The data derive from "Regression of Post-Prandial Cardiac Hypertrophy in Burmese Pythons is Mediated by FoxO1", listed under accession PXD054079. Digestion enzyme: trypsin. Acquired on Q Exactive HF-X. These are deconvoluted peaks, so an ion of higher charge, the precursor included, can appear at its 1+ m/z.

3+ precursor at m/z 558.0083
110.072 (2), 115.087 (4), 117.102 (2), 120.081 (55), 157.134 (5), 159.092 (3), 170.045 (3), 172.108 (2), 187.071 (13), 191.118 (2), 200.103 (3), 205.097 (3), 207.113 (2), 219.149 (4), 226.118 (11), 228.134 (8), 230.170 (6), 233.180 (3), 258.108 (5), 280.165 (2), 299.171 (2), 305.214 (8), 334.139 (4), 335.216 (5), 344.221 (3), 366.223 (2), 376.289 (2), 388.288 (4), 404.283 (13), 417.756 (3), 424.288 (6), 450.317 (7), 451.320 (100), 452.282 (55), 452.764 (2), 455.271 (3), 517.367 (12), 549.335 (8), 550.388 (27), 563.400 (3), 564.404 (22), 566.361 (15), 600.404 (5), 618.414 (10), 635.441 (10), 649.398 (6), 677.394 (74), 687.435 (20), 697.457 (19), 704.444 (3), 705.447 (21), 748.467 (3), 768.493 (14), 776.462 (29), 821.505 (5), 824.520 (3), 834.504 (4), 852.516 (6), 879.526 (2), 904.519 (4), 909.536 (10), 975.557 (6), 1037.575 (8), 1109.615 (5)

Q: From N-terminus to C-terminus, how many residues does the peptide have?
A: Its length is 9 residues.

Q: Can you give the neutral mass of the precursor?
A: 1671.003 Da, calculated as (m/z − 1.00728) × 3.

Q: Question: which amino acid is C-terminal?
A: Lysine, written K.

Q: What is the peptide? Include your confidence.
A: [TMTpro]-FPQVQAFVK[TMTpro]
Posterior probability: 99%

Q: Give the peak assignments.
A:
120.08 → immonium F
172.11 → internal QA-CO
200.10 → internal QA
226.12 → internal PQ
228.13 → internal QV
299.17 → internal VQA
305.21 → intact tag
424.29 → a1
451.32 → y1
452.28 → b1
549.34 → b2
550.39 → y2
649.40 → a3
677.39 → b3
697.46 → y3
748.47 → a4
768.49 → y4
776.46 → b4
879.53 → y5-NH3
904.52 → b5
975.56 → b6